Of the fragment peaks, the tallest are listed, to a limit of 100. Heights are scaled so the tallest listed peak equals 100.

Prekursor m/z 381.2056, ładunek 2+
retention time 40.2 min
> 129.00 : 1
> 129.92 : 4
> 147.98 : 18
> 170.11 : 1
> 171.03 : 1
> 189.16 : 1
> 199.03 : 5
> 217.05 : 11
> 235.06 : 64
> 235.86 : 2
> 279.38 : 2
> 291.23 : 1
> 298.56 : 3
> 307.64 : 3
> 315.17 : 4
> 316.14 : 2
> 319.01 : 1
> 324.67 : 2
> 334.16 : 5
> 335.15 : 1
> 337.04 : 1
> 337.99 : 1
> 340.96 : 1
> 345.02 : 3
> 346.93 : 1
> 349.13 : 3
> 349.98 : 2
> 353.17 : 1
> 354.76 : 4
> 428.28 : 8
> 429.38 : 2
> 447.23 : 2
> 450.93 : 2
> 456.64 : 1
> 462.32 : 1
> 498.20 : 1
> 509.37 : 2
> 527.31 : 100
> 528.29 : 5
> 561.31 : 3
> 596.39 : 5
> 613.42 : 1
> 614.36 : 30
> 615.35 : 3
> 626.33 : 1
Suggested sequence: AVEKVSE
P(correct): 45%
Alternatives: KGELVSE, probability 35%
The fragments do not clearly separate these candidates.
Observed mass: 760.397 Da
What each peak is (best match):
y1: 147.98
y2-H2O: 217.05
y2: 235.06
y3: 334.16
b4: 428.28
b4 isotope: 429.38
b5: 527.31
b5 isotope: 528.29
b6-H2O: 596.39
b6: 614.36
b6 isotope: 615.35

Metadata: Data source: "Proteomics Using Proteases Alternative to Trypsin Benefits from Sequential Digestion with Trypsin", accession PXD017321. The sample comes from Schizosaccharomyces pombe OY26. Recorded for this sample: strain: oy26; material: whole cell lysate; extract: in-gel digest with GluC. Cleavage enzyme: Glu-C. Fragment spectra were generated by CID and measured on LTQ Orbitrap Elite. Fragment tolerance: 0.5 m/z.